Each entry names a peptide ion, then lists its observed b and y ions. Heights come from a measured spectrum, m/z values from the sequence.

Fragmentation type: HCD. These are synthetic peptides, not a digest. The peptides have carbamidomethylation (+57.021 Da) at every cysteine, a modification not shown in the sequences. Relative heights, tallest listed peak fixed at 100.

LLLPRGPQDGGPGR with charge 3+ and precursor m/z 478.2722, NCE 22
227.175 32 b(2)
340.259 5 b(3)
443.236 3 y(5)
498.752 1 y(10)^2+
547.279 93 y(11)^2+
558.263 2 y(6)
603.821 100 y(12)^2+
660.363 16 y(13)^2+

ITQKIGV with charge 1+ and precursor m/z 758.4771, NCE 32
215.139 6 b(2)
343.198 19 b(3)
416.287 29 y(4)
471.293 48 b(4)
544.345 10 y(5)
584.377 100 b(5)
641.398 19 b(6)
645.393 7 y(6)

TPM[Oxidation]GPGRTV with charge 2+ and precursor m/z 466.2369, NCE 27
118.086 1 y(1)
199.108 10 b(2)
219.134 2 y(2)
265.158 3 y(5)^2+
346.143 2 b(3)
357.174 3 b(7)^2+
367.187 23 y(7)^2+
403.165 5 b(4)
407.697 5 b(8)^2+
415.713 100 y(8)^2+
432.257 2 y(4)
529.309 18 y(5)
586.331 37 y(6)
733.366 24 y(7)
830.419 2 y(8)

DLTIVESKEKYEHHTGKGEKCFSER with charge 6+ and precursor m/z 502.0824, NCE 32
175.119 29 y(1)
229.118 100 b(2)
304.162 8 y(2)
330.166 10 b(3)
349.650 15 y(5)^2+
391.194 33 y(3)
413.697 13 y(6)^2+
433.543 8 y(11)^3+
479.230 42 y(12)^3+
506.729 12 y(8)^2+
524.916 25 y(13)^3+
538.262 35 y(4)
567.930 2 y(14)^3+
570.777 8 y(9)^2+
599.288 17 y(10)^2+
604.304 2 b(15)^3+
622.285 12 y(15)^3+
623.311 12 b(16)^3+
649.812 31 y(11)^2+
664.983 10 y(16)^3+
698.293 23 y(5)
707.997 12 y(17)^3+
718.341 15 y(12)^2+
750.696 8 y(18)^3+
779.706 37 y(19)^3+
786.870 4 y(13)^2+
822.720 12 y(20)^3+
826.388 6 y(6)
932.923 4 y(15)^2+
934.463 2 b(16)^2+
996.971 2 y(16)^2+
1012.452 4 y(8)
1061.492 4 y(17)^2+

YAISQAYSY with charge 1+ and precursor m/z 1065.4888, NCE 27
182.081 2 y(1)
235.108 68 b(2)
269.113 24 y(2)
348.192 38 b(3)
435.224 31 b(4)
503.214 53 y(4)
563.282 45 b(5)
631.272 13 y(5)
634.320 100 b(6)
718.304 13 y(6)
797.383 25 b(7)
831.388 5 y(7)
884.415 12 b(8)

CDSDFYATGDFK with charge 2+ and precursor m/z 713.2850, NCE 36
147.113 37 y(1)
276.065 71 b(2)
294.181 100 y(2)
363.097 28 b(3)
409.208 16 y(3)
466.230 42 y(4)
478.124 30 b(4)
567.277 65 y(5)
638.314 64 y(6)
801.378 42 y(7)
948.446 20 y(8)
1063.473 11 y(9)
1150.505 17 y(10)
1265.532 3 y(11)

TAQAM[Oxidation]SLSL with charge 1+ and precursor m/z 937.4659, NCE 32
173.092 17 b(2)
219.134 14 y(2)
301.151 69 b(3)
372.188 100 b(4)
519.223 29 b(5)
566.285 12 y(5)
606.255 17 b(6)
637.323 21 y(6)
719.339 9 b(7)
806.371 10 b(8)

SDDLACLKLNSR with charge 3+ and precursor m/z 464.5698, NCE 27
175.119 1 y(1)
203.066 23 b(2)
262.151 1 y(2)
309.190 2 y(5)^2+
318.093 17 b(3)
365.732 2 y(6)^2+
376.194 5 y(3)
445.747 19 y(7)^2+
481.266 59 y(8)^2+
489.278 12 y(4)
537.808 32 y(9)^2+
595.322 100 y(10)^2+
617.373 12 y(5)
652.835 30 y(11)^2+
730.457 8 y(6)
890.488 6 y(7)
961.525 4 y(8)

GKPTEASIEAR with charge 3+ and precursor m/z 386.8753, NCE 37
175.119 62 y(1)
186.124 23 b(2)
246.156 95 y(2)
257.137 2 b(5)^2+
375.199 100 y(3)
488.283 30 y(4)
513.267 8 b(5)
575.315 35 y(5)
584.304 4 b(6)
646.352 11 y(6)
671.336 2 b(7)
775.394 3 y(7)
876.442 4 y(8)